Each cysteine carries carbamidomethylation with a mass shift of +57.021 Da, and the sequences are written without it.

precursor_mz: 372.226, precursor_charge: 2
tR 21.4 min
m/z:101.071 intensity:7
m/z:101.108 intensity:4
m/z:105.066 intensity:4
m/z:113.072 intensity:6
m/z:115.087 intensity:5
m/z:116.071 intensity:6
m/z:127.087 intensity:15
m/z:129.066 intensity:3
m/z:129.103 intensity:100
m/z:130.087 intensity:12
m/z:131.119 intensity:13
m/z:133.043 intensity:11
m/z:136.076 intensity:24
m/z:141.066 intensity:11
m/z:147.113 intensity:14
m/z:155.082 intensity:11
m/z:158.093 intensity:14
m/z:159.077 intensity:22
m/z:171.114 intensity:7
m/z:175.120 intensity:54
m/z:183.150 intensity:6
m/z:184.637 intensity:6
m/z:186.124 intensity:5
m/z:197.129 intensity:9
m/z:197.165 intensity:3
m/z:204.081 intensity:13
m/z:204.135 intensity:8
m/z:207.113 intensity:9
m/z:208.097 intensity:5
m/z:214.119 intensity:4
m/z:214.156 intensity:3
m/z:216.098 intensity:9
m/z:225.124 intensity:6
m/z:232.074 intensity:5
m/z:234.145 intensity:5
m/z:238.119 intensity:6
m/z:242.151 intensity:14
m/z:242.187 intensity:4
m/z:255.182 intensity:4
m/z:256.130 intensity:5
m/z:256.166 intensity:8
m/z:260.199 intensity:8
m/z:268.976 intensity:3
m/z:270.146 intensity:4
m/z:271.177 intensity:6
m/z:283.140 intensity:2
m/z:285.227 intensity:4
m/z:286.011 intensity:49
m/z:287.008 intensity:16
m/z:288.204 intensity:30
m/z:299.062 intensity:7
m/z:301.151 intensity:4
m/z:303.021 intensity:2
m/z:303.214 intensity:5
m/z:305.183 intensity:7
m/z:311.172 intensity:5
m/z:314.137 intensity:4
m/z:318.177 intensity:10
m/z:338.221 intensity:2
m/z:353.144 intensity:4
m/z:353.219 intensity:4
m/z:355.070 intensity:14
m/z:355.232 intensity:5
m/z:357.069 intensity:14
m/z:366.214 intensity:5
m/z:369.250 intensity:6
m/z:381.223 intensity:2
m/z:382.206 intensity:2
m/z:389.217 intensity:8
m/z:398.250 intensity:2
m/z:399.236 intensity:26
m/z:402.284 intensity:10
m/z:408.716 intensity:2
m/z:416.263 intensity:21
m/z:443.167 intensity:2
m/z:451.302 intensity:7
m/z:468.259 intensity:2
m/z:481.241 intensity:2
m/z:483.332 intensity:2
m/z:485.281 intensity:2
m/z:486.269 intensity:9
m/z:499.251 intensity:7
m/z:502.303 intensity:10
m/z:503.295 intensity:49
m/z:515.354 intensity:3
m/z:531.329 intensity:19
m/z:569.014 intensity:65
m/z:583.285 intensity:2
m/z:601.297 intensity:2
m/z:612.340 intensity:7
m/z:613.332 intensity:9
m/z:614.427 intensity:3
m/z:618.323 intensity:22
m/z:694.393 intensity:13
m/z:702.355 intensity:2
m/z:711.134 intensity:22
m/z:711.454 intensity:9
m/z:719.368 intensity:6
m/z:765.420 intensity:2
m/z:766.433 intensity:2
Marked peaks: 147.113 -> y1 +K | 204.135 -> y2 +G | 318.177 -> y3 +N | 389.217 -> y4 +A | 502.303 -> y5 +L | 242.151 -> b2 +LQ | 355.232 -> b3 +L | 129.103 -> y1-H2O | 130.087 -> y1-NH3 | 186.124 -> y2-H2O | 301.151 -> y3-NH3 | 485.281 -> y5-NH3 | 613.332 -> y6-NH3 | 225.124 -> b2-NH3 | 214.156 -> a2 | 101.071 -> Imm-Q | 101.108 -> Imm-K
Assignment: LQLANGK
Chance of being right: 90%
Intensity explained: 21%; Precursor neutral mass: 742.437 Da; Residues whose order the peaks leave open: L1-Q2
Apparently also in the isolation window: LKGPTDSQIR [z=3] - 175.120 -> y1 | 242.187 -> b2 | 288.204 -> y2 | 416.263 -> y3 | 503.295 -> y4 | 612.340 -> b6 | 618.323 -> y5 | 719.368 -> y6

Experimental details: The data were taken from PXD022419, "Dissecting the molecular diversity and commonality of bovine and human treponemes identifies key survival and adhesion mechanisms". Proteins were proteolysed with trypsin. Run on Q Exactive.